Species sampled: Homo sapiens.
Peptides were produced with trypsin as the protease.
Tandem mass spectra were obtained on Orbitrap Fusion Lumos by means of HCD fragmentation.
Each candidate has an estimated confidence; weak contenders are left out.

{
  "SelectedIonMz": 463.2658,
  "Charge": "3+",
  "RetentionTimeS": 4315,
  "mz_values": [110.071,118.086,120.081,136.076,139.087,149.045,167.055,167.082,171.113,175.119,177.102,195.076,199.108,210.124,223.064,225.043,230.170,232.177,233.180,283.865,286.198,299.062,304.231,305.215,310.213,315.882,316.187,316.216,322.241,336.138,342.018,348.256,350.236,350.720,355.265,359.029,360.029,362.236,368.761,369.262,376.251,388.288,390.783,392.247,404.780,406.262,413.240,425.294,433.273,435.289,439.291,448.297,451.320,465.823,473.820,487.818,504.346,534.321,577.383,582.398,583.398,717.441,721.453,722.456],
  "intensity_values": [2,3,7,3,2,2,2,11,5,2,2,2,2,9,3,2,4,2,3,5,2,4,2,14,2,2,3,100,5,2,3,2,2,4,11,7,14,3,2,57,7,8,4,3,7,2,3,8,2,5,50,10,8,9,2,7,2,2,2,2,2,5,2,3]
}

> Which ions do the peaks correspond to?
{"118.086": "y1", "305.215": "tag ion", "316.187": "y3", "369.262": "b1^2", "404.780": "b2^2", "413.240": "y4", "439.291": "b3-98^2", "487.818": "b4-98^2"}

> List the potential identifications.
[TMTpro]-K[TMTpro]AS[Phospho]PPTV
Confidence: 99%